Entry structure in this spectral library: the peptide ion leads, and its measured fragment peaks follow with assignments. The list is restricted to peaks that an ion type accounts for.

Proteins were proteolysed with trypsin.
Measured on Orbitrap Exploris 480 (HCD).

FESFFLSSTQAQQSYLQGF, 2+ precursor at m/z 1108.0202
120.081|100 <imm F>
136.075|73 <imm Y>
166.086|66 <y(1)>
216.097|15 <int. QS>
223.108|27 <y(2)>
242.150|55 <int. LQ>
251.103|21 <int. SY>
257.124|20 <int. QQ>
277.118|41 <b(2)>
295.144|14 <int. FF>
328.162|19 <int. QAQ>
333.155|76 <y(3)-H2O>
334.139|34 <y(3)-NH3>
346.140|32 <b(3)-H2O>
351.167|51 <y(3)>
364.147|23 <b(3)>
382.176|46 <int. SFF>
447.224|15 <y(4)-NH3>
464.249|20 <y(4)>
483.223|17 <a(4)>
492.243|24 <int. QSYL>
493.205|24 <b(4)-H2O>
495.259|24 <int. SFFL>
511.221|24 <b(4)>
630.288|22 <a(5)>
658.286|19 <b(5)>
753.367|14 <b(6)-H2O>
771.365|22 <b(6)>
842.400|14 <y(7)>
970.464|14 <y(8)>
1245.576|26 <b(11)>
ID confidence: secure

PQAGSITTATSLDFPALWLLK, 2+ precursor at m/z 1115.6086
120.081|18 <imm F>
129.102|7 <y(1)-H2O>
130.087|9 <y(1)-NH3>
147.113|17 <y(1)>
159.092|28 <imm W>
169.097|10 <int. PA>
198.124|16 <a(2)>
226.119|100 <b(2)>
260.198|25 <y(2)>
282.183|11 <int. PAL>
297.156|48 <b(3)>
300.171|7 <int. LW>
354.178|33 <b(4)>
373.282|26 <y(3)>
423.199|22 <b(5)-H2O>
441.210|32 <b(5)>
468.261|7 <int. PALW>
526.298|20 <a(6)>
536.282|39 <b(6)-H2O>
554.294|28 <b(6)>
559.361|36 <y(4)>
581.345|7 <int. PALWL>
637.334|20 <b(7)-H2O>
655.341|20 <b(7)>
672.446|11 <y(5)>
738.378|11 <b(8)-H2O>
756.390|12 <b(8)>
809.415|13 <b(9)-H2O>
827.431|17 <b(9)>
840.535|53 <y(7)>
910.467|8 <b(10)-H2O>
928.479|12 <b(10)>
987.604|49 <y(8)>
997.496|8 <b(11)-H2O>
1015.507|7 <b(11)>
1102.638|21 <y(9)>
1106.604|10 <prec-H2O++>
1107.104|18 <prec-NH3++>
1128.584|9 <b(12)>
1215.722|18 <y(10)>
1243.618|30 <b(13)>
1302.745|36 <y(11)>
1372.676|8 <b(14)-H2O>
1390.683|15 <b(14)>
1403.795|54 <y(12)>
1474.836|40 <y(13)>
1575.879|46 <y(14)>
1671.866|14 <b(17)>
1676.929|65 <y(15)>
1790.003|19 <y(16)>
1934.064|12 <y(18)>
1935.074|17 <y(18) isotope>
2005.099|19 <y(19)>
ID confidence: secure

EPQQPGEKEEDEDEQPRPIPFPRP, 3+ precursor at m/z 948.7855
199.107|3 <a(2)>
209.092|4 <b(2)-H2O>
226.118|3 <int. PQ>
257.124|9 <int. QQ>
337.150|22 <b(3)-H2O>
352.198|2 <y(3)-NH3>
354.176|16 <int. PQQ>
355.157|2 <b(3)>
465.208|8 <b(4)-H2O>
483.218|7 <b(4)>
538.820|2 <y(9)++>
602.850|6 <y(10)++>
613.344|2 <y(5)>
667.371|19 <y(11)++>
724.886|2 <y(12)++>
789.405|10 <y(13)++>
823.479|3 <y(7)>
846.920|3 <y(14)++>
873.420|3 <y(22)+++>
905.770|14 <y(23)+++>
911.439|5 <y(15)++>
942.781|100 <prec-H2O+++>
975.961|7 <y(16)++>
1040.007|10 <y(17)++>
1059.605|2 <y(9)-NH3>
1104.536|2 <y(18)++>
1124.026|2 <y(19)-H2O++>
1133.040|10 <y(19)++>
1172.561|3 <y(20)-H2O++>
1173.060|7 <y(20)-NH3++>
1181.566|76 <y(20)++>
1237.087|6 <y(21)-NH3++>
1245.595|5 <y(21)++>
1249.525|2 <b(11)-H2O>
1301.108|2 <y(22)-NH3++>
1309.623|2 <y(22)++>
1333.731|2 <y(11)>
1493.603|3 <b(13)-H2O>
ID confidence: secure

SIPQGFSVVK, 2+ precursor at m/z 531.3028
120.081|21 <imm F>
129.102|17 <y(1)-H2O>
130.086|12 <y(1)-NH3>
147.113|25 <y(1)>
173.128|100 <a(2)>
187.107|9 <int. SV>
198.123|8 <int. PQ-CO>
201.123|12 <b(2)>
226.118|23 <int. PQ>
246.181|11 <y(2)>
283.140|6 <int. PQG>
339.202|3 <int. IPQ>
391.197|4 <int. GFSV>
422.731|18 <y(8)-NH3++>
430.208|7 <int. PQGF>
431.244|100 <y(8)++>
432.282|5 <y(4)>
517.240|4 <int. PQGFS>
579.349|4 <y(5)>
616.308|11 <int. PQGFSV>
636.372|40 <y(6)>
746.420|5 <y(7)-H2O>
747.402|13 <y(7)-NH3>
764.429|26 <y(7)>
861.481|51 <y(8)>
ID confidence: secure

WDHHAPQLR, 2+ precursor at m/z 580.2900
110.071|71 <imm H>
112.087|3 <imm R-NH3>
158.092|3 <y(1)-NH3>
159.091|8 <imm W>
175.119|17 <y(1)>
181.108|3 <int. HA-CO>
209.103|7 <int. HA>
226.118|4 <int. PQ>
247.130|6 <int. HH-CO>
253.093|10 <int. DH>
271.177|2 <y(2)-NH3>
275.125|16 <int. HH>
288.203|3 <y(2)>
339.201|2 <int. PQL>
346.162|3 <int. HHA>
361.208|34 <y(6)++>
390.151|3 <int. DHH>
421.161|13 <b(3)-H2O>
429.738|57 <y(7)++>
439.172|28 <b(3)>
461.188|2 <int. DHHA>
478.245|3 <y(8)-H2O++>
487.251|11 <y(8)++>
496.287|8 <y(4)-NH3>
513.314|71 <y(4)>
548.236|12 <a(4)>
558.221|3 <b(4)-H2O>
567.323|4 <y(5)-NH3>
571.285|15 <prec-H2O++>
571.779|26 <prec-NH3++>
576.231|7 <b(4)>
584.351|100 <y(5)>
619.274|3 <a(5)>
629.256|3 <b(5)-H2O>
647.267|10 <b(5)>
704.383|3 <y(6)-NH3>
721.410|87 <y(6)>
858.468|10 <y(7)>
973.494|6 <y(8)>
ID confidence: secure